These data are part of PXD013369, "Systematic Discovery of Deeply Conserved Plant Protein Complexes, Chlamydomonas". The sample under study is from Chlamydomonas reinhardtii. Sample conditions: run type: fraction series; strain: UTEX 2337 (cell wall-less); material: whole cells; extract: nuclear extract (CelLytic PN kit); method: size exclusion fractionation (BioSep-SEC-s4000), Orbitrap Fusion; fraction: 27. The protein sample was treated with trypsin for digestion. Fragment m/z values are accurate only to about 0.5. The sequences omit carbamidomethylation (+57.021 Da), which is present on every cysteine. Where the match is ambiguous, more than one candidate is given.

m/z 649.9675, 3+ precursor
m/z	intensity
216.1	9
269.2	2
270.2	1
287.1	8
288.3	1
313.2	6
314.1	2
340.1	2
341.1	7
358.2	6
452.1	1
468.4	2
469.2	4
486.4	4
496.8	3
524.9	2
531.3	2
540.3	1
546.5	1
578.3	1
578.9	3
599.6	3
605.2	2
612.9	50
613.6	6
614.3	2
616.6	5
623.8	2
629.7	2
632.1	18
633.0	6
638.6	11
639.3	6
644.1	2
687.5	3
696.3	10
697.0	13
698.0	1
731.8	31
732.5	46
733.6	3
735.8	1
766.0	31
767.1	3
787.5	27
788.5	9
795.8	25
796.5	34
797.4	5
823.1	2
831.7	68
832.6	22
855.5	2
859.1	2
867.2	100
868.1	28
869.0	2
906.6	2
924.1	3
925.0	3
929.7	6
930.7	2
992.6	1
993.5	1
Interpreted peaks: [(216.1, "b2"), (269.2, "b3-H2O"), (287.1, "b3"), (340.1, "b4-H2O"), (341.1, "b4-NH3"), (358.2, "b4"), (469.2, "b5-NH3"), (486.4, "b5"), (496.8, "y8^2"), (632.1, "y11^2"), (644.1, "precursor-H2O^3"), (696.3, "y12^2"), (731.8, "y13^2"), (795.8, "y14^2"), (831.7, "y15^2"), (867.2, "y16^2"), (924.1, "y17^2")]
Sequences that fit:
  TNAAQAEGNVHDMVAYEK	99%
PTMs: none | Chemical formula: C81H126N24O30S | Precursor error: +0.7 ppm | Bond coverage: 8 of 17 | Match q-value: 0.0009 | Neutral mass: 1946.881 Da | Order not fixed by the main ion series: G8-V10, H11-K18